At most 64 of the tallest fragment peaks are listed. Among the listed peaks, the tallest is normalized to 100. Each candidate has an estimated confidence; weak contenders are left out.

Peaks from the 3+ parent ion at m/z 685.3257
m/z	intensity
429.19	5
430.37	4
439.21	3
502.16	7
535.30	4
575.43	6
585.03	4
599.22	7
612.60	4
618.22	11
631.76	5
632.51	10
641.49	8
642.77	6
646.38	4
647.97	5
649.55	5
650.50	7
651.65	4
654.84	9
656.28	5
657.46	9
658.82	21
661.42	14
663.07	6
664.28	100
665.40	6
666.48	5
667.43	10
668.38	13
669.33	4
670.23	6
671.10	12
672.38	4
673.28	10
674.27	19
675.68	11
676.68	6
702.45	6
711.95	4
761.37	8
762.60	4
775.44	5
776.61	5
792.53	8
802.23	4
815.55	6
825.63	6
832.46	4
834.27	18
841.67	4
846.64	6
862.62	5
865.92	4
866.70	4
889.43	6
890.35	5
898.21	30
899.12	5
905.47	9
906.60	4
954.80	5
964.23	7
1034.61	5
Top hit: [Carbamidomethyl]-AMKDEEKMELQEM[Oxidation]QLK (0.55) / AMK[Carbamidomethyl]DEEKMELQEM[Oxidation]QLK (0.10) / AM[Carbamidomethyl]KDEEKMELQEM[Oxidation]QLK (0.05)
Measured neutral mass: 2052.955 Da
Fragment annotation for the first candidate:
535.30 → y4
664.28 → y5
792.53 → y6
905.47 → y7
1034.61 → y8
761.37 → b6
834.27 → y13++ or b13++
898.21 → y14++ or b14++
665.40 → y5 13C
906.60 → y7 13C

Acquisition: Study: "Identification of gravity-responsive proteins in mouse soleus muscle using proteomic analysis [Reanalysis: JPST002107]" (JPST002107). The origin of the sample is Mus musculus. Digestion protease: trypsin. Fragmentation by CID; spectra measured on LTQ Orbitrap Elite. Fragment masses are of low resolution, good to about 0.5 m/z.